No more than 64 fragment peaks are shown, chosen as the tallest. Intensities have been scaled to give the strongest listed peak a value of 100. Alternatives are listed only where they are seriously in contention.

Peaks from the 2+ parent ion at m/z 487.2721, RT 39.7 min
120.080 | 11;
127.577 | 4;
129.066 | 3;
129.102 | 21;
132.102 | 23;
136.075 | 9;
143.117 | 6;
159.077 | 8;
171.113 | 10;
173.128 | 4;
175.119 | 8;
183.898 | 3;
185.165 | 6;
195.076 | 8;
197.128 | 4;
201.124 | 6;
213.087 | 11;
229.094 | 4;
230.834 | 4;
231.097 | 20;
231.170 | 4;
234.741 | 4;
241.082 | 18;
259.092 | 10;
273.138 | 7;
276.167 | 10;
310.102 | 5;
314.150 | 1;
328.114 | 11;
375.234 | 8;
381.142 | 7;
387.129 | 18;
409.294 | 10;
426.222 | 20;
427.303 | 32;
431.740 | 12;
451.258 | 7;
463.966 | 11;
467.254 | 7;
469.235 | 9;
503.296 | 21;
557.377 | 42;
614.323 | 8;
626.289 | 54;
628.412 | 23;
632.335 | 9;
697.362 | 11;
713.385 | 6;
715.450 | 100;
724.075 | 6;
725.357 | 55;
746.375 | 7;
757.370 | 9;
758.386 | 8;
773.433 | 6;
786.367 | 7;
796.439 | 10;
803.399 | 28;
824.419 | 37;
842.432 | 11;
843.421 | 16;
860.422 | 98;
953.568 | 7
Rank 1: EESAARVVL
Probability correct: 90%
Modified residues: none
Chemical formula: C41H72N12O15
Theoretical neutral mass: 972.5240 Da
Precursor error: +5.8 ppm
Explained intensity: 43%
Bonds covered: 5 of 8
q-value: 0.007
Source protein: Dual specificity protein phosphatase 5 (DUSP5, Q16690)
Residues: 101-109
Species: Homo sapiens
Order not fixed by the main ion series: A5-V7
Peaks accounted for: y1 132.102 | y2 231.170 | y5 557.377 | y6 628.412 | y7 715.450 | b2 259.092 | b8 842.432 | b2-H2O 241.082 | b3-H2O 328.114 | b6-H2O 626.289 | b7-H2O 725.357 | b8-H2O 824.419 | a2 231.097 | internal-SA 159.077

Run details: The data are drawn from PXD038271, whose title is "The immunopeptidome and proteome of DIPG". Species: Homo sapiens. Cell pellets lysed in IGEPAL buffer; serial immunoaffinity capture (BB7.2 then W6/32); acid elution, 5 kDa filter, C18 desalting, iRT spike; nanoLC-MS/MS on Q Exactive Plus, DDA, HCD. No enzymatic digestion preceded the measurement of these peptides.